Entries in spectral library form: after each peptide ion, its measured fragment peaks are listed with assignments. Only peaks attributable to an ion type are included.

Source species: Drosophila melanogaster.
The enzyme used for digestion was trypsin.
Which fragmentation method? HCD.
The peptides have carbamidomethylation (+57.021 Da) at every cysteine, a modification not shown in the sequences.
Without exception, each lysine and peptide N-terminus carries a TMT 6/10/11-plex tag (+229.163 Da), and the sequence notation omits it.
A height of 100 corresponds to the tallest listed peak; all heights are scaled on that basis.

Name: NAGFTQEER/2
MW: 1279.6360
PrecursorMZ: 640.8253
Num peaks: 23
101.071 10 Imm-Q
102.055 10 Imm-E
112.087 15 Imm-R-NH3
120.081 56 Imm-F
158.093 37 y1-NH3
175.119 100 y1
212.103 11 int TQ-H2O
230.114 17 int TQ
230.170 69 whole tag
240.098 14 int QE-H2O
258.108 11 int QE
287.135 21 y2-NH3
304.161 48 y2
316.218 19 a1
344.213 36 b1
387.256 16 a2
415.250 29 b2
472.272 59 b3
561.264 9 y4
591.345 35 a4
619.340 42 b4
702.378 15 b5-H2O
720.389 11 b5
Certainty: very high

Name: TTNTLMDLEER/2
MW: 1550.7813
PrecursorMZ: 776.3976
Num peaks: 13
102.055 21 Imm-E
158.093 27 y1-NH3
175.119 100 y1
230.170 63 whole tag
287.135 19 y2-NH3
304.162 58 y2
317.145 17 int TNT
331.217 19 b1
546.289 46 y4
619.365 20 a4
647.357 56 b4
760.440 24 b5
1006.509 16 b7
Certainty: very high

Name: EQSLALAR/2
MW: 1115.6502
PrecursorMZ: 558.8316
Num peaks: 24
101.071 27 Imm-Q
112.087 11 Imm-R-NH3
157.134 11 int LA-CO
158.093 32 y1-NH3
175.119 100 y1
185.129 12 int LA
216.098 9 int QS
229.130 12 y2-NH3
230.170 68 whole tag
246.156 7 y2
272.160 10 int SLA
331.217 14 a1
342.213 8 y3-NH3
359.212 24 b1
487.271 26 b2
546.308 16 a3
556.293 16 b3-H2O
574.304 57 b3
630.394 9 y6
659.393 20 a4
687.388 50 b4
730.430 8 a5
758.422 47 b5
758.454 11 y7
Certainty: very high